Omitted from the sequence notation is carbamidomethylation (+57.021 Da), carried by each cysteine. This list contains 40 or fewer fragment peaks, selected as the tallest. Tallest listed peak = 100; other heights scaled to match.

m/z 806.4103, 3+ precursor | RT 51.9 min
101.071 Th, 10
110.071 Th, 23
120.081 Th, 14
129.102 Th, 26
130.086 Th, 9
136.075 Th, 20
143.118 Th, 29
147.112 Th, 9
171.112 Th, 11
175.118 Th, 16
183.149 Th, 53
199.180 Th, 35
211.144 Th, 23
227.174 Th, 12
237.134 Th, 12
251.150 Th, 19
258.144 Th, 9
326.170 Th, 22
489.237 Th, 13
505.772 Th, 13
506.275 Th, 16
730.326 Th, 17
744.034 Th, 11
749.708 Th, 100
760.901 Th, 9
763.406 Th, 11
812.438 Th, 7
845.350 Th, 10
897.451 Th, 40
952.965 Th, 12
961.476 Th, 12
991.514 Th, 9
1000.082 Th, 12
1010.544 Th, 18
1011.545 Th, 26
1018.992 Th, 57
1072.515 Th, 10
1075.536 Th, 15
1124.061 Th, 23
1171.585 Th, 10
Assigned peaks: 175.118 (y(1) +R) | 730.326 (y(6)) | 845.350 (y(7) +D) | 1072.515 (y(9) +VK) | 1171.585 (y(10) +V) | 760.901 (y(13)++ +LHV) | 897.451 (y(16)++ +GSE) | 961.476 (y(17)++ +Q) | 1018.992 (y(18)++ +D) | 1075.536 (y(19)++ +L) | 1124.061 (y(20)++ +P) | 749.708 (y(20)+++) | 171.112 (b(2) +GI) | 952.965 (y(17)-NH3++) | 143.118 (a(2)) | 326.170 (int PLD) | 101.071 (immonium Q) | 110.071 (immonium H)
Sequence: GIPLDQGSELHVVVKDHETMGR
Estimated confidence: 0.99
Modifications: none
Formula: C103H169N31O34S
Calculated monoisotopic mass: 2416.2169 Da
Precursor error: -3.2 ppm
Explained intensity: 53%
Bonds covered: 11 of 21
Organism: Homo sapiens

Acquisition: Organism(s): Homo sapiens. Sample conditions: material: kidney tissue; method: LC-MS/MS, Q Exactive HF. Cleaved with trypsin. Note that fragmentation was by HCD.